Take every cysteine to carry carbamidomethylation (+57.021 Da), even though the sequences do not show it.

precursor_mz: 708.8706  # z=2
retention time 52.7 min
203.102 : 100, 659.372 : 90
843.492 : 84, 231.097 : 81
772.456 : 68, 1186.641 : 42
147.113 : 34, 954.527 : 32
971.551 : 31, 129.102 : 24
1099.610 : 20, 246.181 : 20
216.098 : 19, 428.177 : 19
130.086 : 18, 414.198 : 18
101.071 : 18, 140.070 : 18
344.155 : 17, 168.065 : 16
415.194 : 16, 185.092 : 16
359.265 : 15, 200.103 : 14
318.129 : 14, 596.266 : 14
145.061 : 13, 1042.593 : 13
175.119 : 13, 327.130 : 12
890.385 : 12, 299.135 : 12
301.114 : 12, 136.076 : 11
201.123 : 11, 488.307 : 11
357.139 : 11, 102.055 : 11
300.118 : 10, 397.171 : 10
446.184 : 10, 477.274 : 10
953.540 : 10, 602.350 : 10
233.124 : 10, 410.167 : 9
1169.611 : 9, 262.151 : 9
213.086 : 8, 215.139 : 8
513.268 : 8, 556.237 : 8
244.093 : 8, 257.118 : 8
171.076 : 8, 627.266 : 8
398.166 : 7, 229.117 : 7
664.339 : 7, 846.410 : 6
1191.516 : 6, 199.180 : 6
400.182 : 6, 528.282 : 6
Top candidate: TESGAQALGNELVK
Confidence in the match: 99%
Not ruled out: none found
Formula: C59H101N17O23; Share of listed intensity explained: 77%; Backbone bonds with an ion: 12 of 13; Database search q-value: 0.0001; Protein: Dedicator of cytokinesis protein 9 (DOCK9, Q9BZ29); Residues: 838-851; Taxon: Homo sapiens; Order not shown by the fragments: T1-E2
Peaks accounted for: 101.07 imm(Q) | 102.06 imm(E) | 129.10 y1-H2O | 130.09 y1-NH3 | 145.06 int(SG) | 147.11 y1 | 200.10 int(AQ) | 203.10 a2 | 213.09 b2-H2O | 216.10 int(SGA) | 231.10 b2 | 244.09 int(NE) | 246.18 y2 | 300.12 b3-H2O | 301.11 int(GNE) | 318.13 b3 | 344.16 int(SGAQ) | 357.14 b4-H2O | 359.27 y3 | 414.20 int(LGNE) | 428.18 b5-H2O | 446.18 b5 | 477.27 y9-H2O^2+ | 488.31 y4 | 556.24 b6-H2O | 602.35 y5 | 627.27 b7-H2O | 659.37 y6 | 772.46 y7 | 843.49 y8 | 953.54 y9-H2O | 954.53 y9-NH3 | 971.55 y9 | 1042.59 y10 | 1099.61 y11 | 1169.61 y12-NH3 | 1186.64 y12

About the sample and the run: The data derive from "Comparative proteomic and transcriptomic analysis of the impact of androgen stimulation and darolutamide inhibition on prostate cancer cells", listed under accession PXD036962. The sample under study is from Homo sapiens. Recorded for this sample: strain: VCaP; material: prostate cancer cell line. The proteins underwent trypsin digestion. MS2 spectra: HCD, acquired on Q Exactive Plus.